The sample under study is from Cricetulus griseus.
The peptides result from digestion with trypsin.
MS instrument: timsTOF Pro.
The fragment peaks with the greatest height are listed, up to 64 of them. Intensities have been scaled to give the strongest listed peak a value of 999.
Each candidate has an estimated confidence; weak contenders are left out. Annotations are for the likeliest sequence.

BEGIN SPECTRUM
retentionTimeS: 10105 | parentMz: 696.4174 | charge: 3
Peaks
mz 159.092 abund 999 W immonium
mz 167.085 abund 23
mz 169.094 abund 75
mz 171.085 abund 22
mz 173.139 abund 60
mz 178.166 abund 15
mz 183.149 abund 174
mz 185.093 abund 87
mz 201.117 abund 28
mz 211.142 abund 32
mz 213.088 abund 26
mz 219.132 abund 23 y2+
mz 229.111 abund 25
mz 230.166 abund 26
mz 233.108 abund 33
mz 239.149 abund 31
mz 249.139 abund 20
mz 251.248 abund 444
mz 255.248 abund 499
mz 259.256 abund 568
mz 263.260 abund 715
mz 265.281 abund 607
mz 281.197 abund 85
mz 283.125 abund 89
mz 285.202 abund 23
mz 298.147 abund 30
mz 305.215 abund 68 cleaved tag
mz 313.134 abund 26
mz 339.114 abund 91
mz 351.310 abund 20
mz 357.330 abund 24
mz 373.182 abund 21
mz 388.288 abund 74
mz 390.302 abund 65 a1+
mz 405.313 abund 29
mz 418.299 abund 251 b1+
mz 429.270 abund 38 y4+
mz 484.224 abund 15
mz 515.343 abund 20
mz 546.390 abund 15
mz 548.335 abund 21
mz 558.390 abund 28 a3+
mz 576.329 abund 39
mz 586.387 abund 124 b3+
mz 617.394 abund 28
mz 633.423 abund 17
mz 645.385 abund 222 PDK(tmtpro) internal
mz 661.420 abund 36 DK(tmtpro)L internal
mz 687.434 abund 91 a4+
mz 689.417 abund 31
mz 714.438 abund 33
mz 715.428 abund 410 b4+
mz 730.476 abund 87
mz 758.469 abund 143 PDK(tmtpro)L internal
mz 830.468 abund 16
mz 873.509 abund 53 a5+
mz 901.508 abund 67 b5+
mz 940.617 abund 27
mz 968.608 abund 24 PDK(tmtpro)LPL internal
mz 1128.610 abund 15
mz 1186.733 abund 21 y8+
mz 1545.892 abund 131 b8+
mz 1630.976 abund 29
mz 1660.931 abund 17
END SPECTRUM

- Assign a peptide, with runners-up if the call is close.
  1. (tmtpro)-LPAEWPDK(tmtpro)LPLSL (secure, 99%)

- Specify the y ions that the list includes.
  y2, y4 and y8.

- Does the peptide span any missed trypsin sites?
  1 left uncut: after K8.